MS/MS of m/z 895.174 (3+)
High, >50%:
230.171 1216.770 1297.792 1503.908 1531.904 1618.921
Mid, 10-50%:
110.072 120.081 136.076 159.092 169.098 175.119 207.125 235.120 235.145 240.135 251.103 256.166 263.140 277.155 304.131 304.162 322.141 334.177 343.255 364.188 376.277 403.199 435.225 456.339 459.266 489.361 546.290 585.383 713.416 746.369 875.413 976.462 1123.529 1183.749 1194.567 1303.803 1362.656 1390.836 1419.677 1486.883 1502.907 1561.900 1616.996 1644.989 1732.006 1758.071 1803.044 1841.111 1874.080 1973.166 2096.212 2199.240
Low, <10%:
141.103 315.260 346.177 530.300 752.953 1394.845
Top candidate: YVASYLLAALGGNSSPSAK[TMT6plex]DIK[TMT6plex]
ID confidence: 99%
Alternatives: none in contention
Mods: a TMT 6/10/11-plex tag on K19 and a TMT 6/10/11-plex tag on K22
Molecular formula: C116[13C]8H201N27[15N]2O36
Explained intensity: 39%
Protein: Large ribosomal subunit protein P2 (RPLP2, P05387)
Position in protein: 3-24
Protein's organism: Homo sapiens
Measured neutral mass: 2682.500 Da
Order not fixed by the main ion series: Y1-V2, S4-L7, G12-N13, P16-D20
Peak identities:
m/z 136.08: imm Y
m/z 230.17: intact tag
m/z 235.15: a_2
m/z 256.17: internal LAA
m/z 263.14: b_2
m/z 304.13: internal ASY-H2O
m/z 322.14: internal ASY
m/z 334.18: b_3
m/z 346.18: internal SYL-H2O
m/z 364.19: internal SYL
m/z 376.28: y_1
m/z 403.20: b_4-H2O
m/z 435.23: internal ASYL
m/z 489.36: y_2
m/z 1216.77: y_7
m/z 1303.80: y_8
m/z 1390.84: y_9
m/z 1561.90: y_11
m/z 1618.92: y_12
m/z 1732.01: y_13
m/z 1803.04: y_14
m/z 1874.08: y_15

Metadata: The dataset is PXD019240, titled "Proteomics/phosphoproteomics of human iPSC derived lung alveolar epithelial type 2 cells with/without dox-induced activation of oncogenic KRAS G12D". The biological material was derived from Homo sapiens. The sample: strain: iPSC line with NKX2-1 GFP and SFTPC tdTomato reporters; material: iPSC-derived alveolar epithelial type 2 cells; genotype: doxycycline-inducible KRAS G12D in AAVS1; extract: whole proteome; tmt mix: doxycycline vs vehicle. The digest was prepared with trypsin. Measured on Q Exactive HF-X. Fragment m/z values are singly charged equivalents where a charge could be assigned, and as recorded otherwise.